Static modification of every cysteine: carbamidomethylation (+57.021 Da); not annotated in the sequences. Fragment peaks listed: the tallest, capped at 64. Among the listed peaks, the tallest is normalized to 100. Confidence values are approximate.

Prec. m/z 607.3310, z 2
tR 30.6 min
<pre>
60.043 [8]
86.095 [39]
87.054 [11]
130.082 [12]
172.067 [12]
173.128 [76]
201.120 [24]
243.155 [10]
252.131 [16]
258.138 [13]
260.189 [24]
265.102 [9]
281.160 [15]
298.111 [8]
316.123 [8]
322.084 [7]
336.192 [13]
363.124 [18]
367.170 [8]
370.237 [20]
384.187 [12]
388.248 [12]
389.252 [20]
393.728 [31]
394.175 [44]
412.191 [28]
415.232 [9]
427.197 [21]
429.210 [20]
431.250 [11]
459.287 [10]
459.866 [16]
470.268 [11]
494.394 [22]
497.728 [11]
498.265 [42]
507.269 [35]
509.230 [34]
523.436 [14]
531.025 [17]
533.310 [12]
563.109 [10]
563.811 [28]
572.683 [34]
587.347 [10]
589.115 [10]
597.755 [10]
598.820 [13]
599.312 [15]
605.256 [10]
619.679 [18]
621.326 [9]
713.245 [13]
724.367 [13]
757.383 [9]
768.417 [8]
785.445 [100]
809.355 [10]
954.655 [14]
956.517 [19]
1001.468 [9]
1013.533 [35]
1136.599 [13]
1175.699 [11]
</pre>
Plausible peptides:
- SLGGNPTQAQLK [99%]
Modified residues: none | Monoisotopic mass: 1212.6463 Da | Bonds covered: 7 of 11 | Protein match: Putative calcium-binding protein CML13 (L484_023229, W9RYP5) | Residues: 39-50 | Precursor neutral mass: 1212.647 Da | Residues whose order the peaks leave open: G4-N5, P6-T7, Q10-K12
Peak annotations:
<pre>
60.043 [8] S immonium
86.095 [39] L/I immonium
87.054 [11] N immonium
130.082 [12] unassigned
172.067 [12] unassigned
173.128 [76] a2
201.120 [24] b2
243.155 [10] unassigned
252.131 [16] unassigned
258.138 [13] b3
260.189 [24] unassigned
265.102 [9] unassigned
281.160 [15] unassigned
298.111 [8] unassigned
316.123 [8] unassigned
322.084 [7] unassigned
336.192 [13] y6-NH3++
363.124 [18] unassigned
367.170 [8] unassigned
370.237 [20] unassigned
384.187 [12] unassigned
388.248 [12] y3
389.252 [20] unassigned
393.728 [31] unassigned
394.175 [44] unassigned
412.191 [28] unassigned
415.232 [9] unassigned
427.197 [21] unassigned
429.210 [20] b5
431.250 [11] unassigned
459.287 [10] y4
459.866 [16] unassigned
470.268 [11] unassigned
494.394 [22] unassigned
497.728 [11] unassigned
498.265 [42] y10-H2O++
507.269 [35] y10++
509.230 [34] b6-NH3
523.436 [14] unassigned
531.025 [17] unassigned
533.310 [12] unassigned
563.109 [10] unassigned
563.811 [28] y11++
572.683 [34] unassigned
587.347 [10] y5
589.115 [10] unassigned
597.755 [10] unassigned
598.820 [13] p-NH3++
599.312 [15] unassigned
605.256 [10] unassigned
619.679 [18] unassigned
621.326 [9] unassigned
713.245 [13] unassigned
724.367 [13] unassigned
757.383 [9] unassigned
768.417 [8] y7-NH3
785.445 [100] y7
809.355 [10] unassigned
954.655 [14] unassigned
956.517 [19] y9
1001.468 [9] unassigned
1013.533 [35] y10
1136.599 [13] unassigned
1175.699 [11] unassigned
</pre>

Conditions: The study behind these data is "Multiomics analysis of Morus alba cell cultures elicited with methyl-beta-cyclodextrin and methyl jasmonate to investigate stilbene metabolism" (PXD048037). The sample is from Morus alba. Sample details: material: suspension culture cells; extract: total protein, phenol extraction, tryptic digest. Peptides were produced with trypsin as the protease. The instrument was 6550 iFunnel Q-TOF LC/MS, and the fragmentation method was CID.